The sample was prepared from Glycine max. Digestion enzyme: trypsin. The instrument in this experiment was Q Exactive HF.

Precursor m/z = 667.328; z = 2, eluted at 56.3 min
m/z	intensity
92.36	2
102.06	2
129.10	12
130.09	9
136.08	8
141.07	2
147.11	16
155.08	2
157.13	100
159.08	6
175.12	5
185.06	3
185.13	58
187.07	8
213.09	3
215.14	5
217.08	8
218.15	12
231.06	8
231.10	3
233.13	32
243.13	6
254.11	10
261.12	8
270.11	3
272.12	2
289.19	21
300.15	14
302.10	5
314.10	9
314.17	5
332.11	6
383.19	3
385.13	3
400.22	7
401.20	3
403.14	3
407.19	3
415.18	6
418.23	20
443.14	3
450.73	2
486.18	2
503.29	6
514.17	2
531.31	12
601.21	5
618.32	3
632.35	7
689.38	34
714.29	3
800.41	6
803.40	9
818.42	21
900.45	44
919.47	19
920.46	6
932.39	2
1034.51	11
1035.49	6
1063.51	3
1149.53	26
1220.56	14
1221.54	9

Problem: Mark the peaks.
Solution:
147.11 y1 +K
218.15 y2 +A
289.19 y3 +A
418.23 y4 +E
531.31 y5 +I
632.35 y6 +T
689.38 y7 +G
818.42 y8 +E
919.47 y9 +T
1149.53 y11 +DD
1220.56 y12 +A
185.13 b2 +LA
300.15 b3 +D
415.18 b4 +D
129.10 y1-H2O
130.09 y1-NH3
400.22 y4-H2O
401.20 y4-NH3
800.41 y8-H2O
157.13 a2
141.07 internal GT-H2O
159.08 internal GT
187.07 internal AD
213.09 internal TE-H2O
215.14 internal TI
217.08 internal DT
231.06 internal DD
231.10 internal TE
243.13 internal IE
254.11 internal EAA-H2O
272.12 internal EAA
302.10 internal ADD
314.10 internal DDT-H2O
314.17 internal IEA
332.11 internal DDT
403.14 internal ADDT
102.06 E immonium

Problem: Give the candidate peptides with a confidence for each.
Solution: LADDTEGTIEAAK (firm)

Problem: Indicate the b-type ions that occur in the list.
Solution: b2, b3 and b4.

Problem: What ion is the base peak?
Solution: m/z: 157.13 | Ion: a2 | Description: the first 2 residues (LA), charge 1+, minus CO